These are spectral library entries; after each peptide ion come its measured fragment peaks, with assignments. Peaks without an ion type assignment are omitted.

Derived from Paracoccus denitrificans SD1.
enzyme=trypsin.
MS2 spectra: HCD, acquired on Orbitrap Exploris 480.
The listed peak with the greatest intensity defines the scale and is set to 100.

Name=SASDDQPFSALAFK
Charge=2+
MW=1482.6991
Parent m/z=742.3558
peak_mz=880.49 y=100 ion=y8 | peak_mz=159.08 y=38 ion=b2 | peak_mz=131.08 y=36 ion=a2 | peak_mz=318.09 y=18 ion=SDD internal | peak_mz=365.22 y=17 ion=y3 | peak_mz=203.07 y=15 ion=SD internal | peak_mz=294.18 y=14 ion=y2 | peak_mz=636.37 y=13 ion=y6 | peak_mz=991.53 y=12 ion=y9-17 | peak_mz=587.32 y=12 ion=PFSALA internal
peak_mz=244.09 y=11 ion=DQ internal | peak_mz=478.30 y=11 ion=y4 | peak_mz=246.11 y=11 ion=b3 | peak_mz=1325.63 y=11 ion=y12 | peak_mz=147.11 y=11 ion=y1 | peak_mz=1123.58 y=9 ion=y10 | peak_mz=783.44 y=9 ion=y7 | peak_mz=1238.61 y=9 ion=y11 | peak_mz=476.16 y=8 ion=b5 | peak_mz=549.34 y=8 ion=y5
peak_mz=586.21 y=7 ion=b6-18 | peak_mz=458.15 y=7 ion=b5-18 | peak_mz=446.15 y=7 ion=SDDQ internal | peak_mz=361.14 y=7 ion=b4 | peak_mz=1008.55 y=6 ion=y9 | peak_mz=516.28 y=6 ion=PFSAL internal | peak_mz=403.20 y=6 ion=PFSA internal | peak_mz=604.22 y=6 ion=b6 | peak_mz=343.13 y=5 ion=b4-18 | peak_mz=175.07 y=4 ion=SD-28 internal
peak_mz=130.09 y=4 ion=y1-17 | peak_mz=440.75 y=4 ion=y8^2 | peak_mz=120.08 y=4 ion=imm. F | peak_mz=495.77 y=4 ion=y9-18^2 | peak_mz=129.10 y=3 ion=y1-18 | peak_mz=300.08 y=3 ion=SDD-18 internal | peak_mz=359.12 y=3 ion=DDQ internal | peak_mz=228.10 y=3 ion=b3-18 | peak_mz=231.06 y=3 ion=DD internal | peak_mz=217.13 y=3 ion=PF-28 internal
peak_mz=862.48 y=2 ion=y8-18 | peak_mz=990.54 y=2 ion=y9-18 | peak_mz=332.16 y=2 ion=PFS internal | peak_mz=343.20 y=2 ion=SALA internal | peak_mz=389.13 y=2 ion=ASDD internal | peak_mz=245.13 y=2 ion=PF internal | peak_mz=733.35 y=2 ion=precursor-18^2 | peak_mz=276.17 y=2 ion=y2-18 | peak_mz=1106.56 y=2 ion=y10-17 | peak_mz=1308.60 y=2 ion=y12-17
Probability correct: 99%

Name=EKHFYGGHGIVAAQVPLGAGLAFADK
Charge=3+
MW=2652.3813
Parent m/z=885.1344
peak_mz=1059.58 y=100 ion=y11 | peak_mz=748.38 y=30 ion=b14^2 | peak_mz=849.45 y=21 ion=y9 | peak_mz=684.35 y=18 ion=b13^2 | peak_mz=797.91 y=16 ion=b15^2 | peak_mz=530.30 y=15 ion=y11^2 | peak_mz=648.83 y=14 ion=b12^2 | peak_mz=613.31 y=11 ion=b11^2 | peak_mz=1158.65 y=10 ion=y12 | peak_mz=739.87 y=10 ion=b14-17^2
peak_mz=563.77 y=10 ion=b10^2 | peak_mz=739.37 y=10 ion=b14-18^2 | peak_mz=507.23 y=8 ion=b9^2 | peak_mz=962.54 y=7 ion=y10 | peak_mz=639.82 y=7 ion=b12-18^2 | peak_mz=721.39 y=7 ion=y7 | peak_mz=1594.81 y=7 ion=b15 | peak_mz=551.28 y=6 ion=y5 | peak_mz=675.34 y=6 ion=b13-18^2 | peak_mz=604.31 y=6 ion=b11-18^2
peak_mz=788.90 y=5 ion=b15-18^2 | peak_mz=480.25 y=5 ion=y4 | peak_mz=1367.69 y=5 ion=b13 | peak_mz=792.42 y=5 ion=y8 | peak_mz=240.13 y=5 ion=b2-18 | peak_mz=554.77 y=4 ion=b10-18^2 | peak_mz=1428.79 y=4 ion=y15 | peak_mz=1495.74 y=4 ion=b14 | peak_mz=498.22 y=4 ion=b9-18^2 | peak_mz=1126.54 y=4 ion=b10
peak_mz=1357.74 y=4 ion=y14 | peak_mz=1286.71 y=4 ion=y13 | peak_mz=1225.61 y=4 ion=b11 | peak_mz=1041.57 y=4 ion=y11-18 | peak_mz=370.21 y=3 ion=VAAQ internal | peak_mz=197.13 y=3 ion=VP internal | peak_mz=271.14 y=3 ion=AAQ internal | peak_mz=200.10 y=3 ion=AQ internal | peak_mz=509.31 y=3 ion=PLGAGL internal | peak_mz=1269.68 y=3 ion=y13-17
peak_mz=1296.64 y=3 ion=b12 | peak_mz=395.20 y=2 ion=b3
Probability correct: 98%

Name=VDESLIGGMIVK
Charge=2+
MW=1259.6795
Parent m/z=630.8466
peak_mz=604.35 y=100 ion=y6 | peak_mz=717.43 y=90 ion=y7 | peak_mz=215.10 y=81 ion=b2 | peak_mz=917.55 y=39 ion=y9 | peak_mz=187.11 y=36 ion=a2 | peak_mz=359.18 y=28 ion=IGGM internal | peak_mz=830.52 y=28 ion=y8 | peak_mz=1046.59 y=27 ion=y10 | peak_mz=1161.62 y=26 ion=y11 | peak_mz=246.18 y=26 ion=y2
peak_mz=147.11 y=23 ion=y1 | peak_mz=245.08 y=20 ion=DE internal | peak_mz=332.11 y=19 ion=DES internal | peak_mz=344.15 y=17 ion=b3 | peak_mz=547.33 y=16 ion=y5 | peak_mz=314.10 y=16 ion=DES-18 internal | peak_mz=102.06 y=13 ion=imm. E | peak_mz=445.19 y=12 ion=DESL internal | peak_mz=413.17 y=12 ion=b4-18 | peak_mz=359.26 y=11 ion=y3
peak_mz=246.09 y=11 ion=GGM internal | peak_mz=516.26 y=10 ion=a5 | peak_mz=312.16 y=10 ion=ESL-18 internal | peak_mz=217.08 y=9 ion=ES internal | peak_mz=526.25 y=9 ion=b5-18 | peak_mz=431.18 y=9 ion=b4 | peak_mz=544.26 y=8 ion=b5 | peak_mz=129.10 y=8 ion=y1-18 | peak_mz=130.09 y=7 ion=y1-17 | peak_mz=201.12 y=7 ion=SL internal
peak_mz=199.07 y=7 ion=ES-18 internal | peak_mz=330.17 y=6 ion=ESL internal | peak_mz=1028.57 y=3 ion=y10-18 | peak_mz=104.05 y=3 ion=imm. M | peak_mz=185.17 y=3 ion=IV-28 internal | peak_mz=302.15 y=3 ion=GMI internal | peak_mz=316.15 y=3 ion=a3 | peak_mz=213.16 y=2 ion=IV internal | peak_mz=228.17 y=2 ion=y2-18 | peak_mz=173.13 y=2 ion=SL-28 internal
peak_mz=490.30 y=2 ion=y4
Probability correct: 99%